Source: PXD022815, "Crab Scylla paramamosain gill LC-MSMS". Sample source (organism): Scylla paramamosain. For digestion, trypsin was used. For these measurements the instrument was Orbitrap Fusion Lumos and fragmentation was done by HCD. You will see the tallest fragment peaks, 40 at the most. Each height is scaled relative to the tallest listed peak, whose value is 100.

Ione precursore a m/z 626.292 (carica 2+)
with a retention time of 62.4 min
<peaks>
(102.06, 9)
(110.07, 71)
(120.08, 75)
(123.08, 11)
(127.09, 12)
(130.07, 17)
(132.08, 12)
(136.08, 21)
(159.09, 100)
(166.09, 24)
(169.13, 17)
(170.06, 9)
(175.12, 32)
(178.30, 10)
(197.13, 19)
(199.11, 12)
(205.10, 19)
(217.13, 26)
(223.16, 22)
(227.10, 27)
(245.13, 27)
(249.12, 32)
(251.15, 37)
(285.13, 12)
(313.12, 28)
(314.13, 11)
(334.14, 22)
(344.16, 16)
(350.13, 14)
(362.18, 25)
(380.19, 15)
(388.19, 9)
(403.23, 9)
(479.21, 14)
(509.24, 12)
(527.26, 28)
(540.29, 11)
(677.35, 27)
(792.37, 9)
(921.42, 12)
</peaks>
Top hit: FGEYVFPVM[Oxidation]F [likely, 75%]
Fragment assignments: [(120.08, "Imm-F"), (249.12, "y2-CH4SO"), (313.12, "y2"), (166.09, "y1"), (334.14, "b3"), (136.08, "Imm-Y"), (205.10, "b2"), (344.16, "internal-PVM[Oxidation]"), (350.13, "internal-GEY"), (509.24, "y4"), (102.06, "Imm-E")]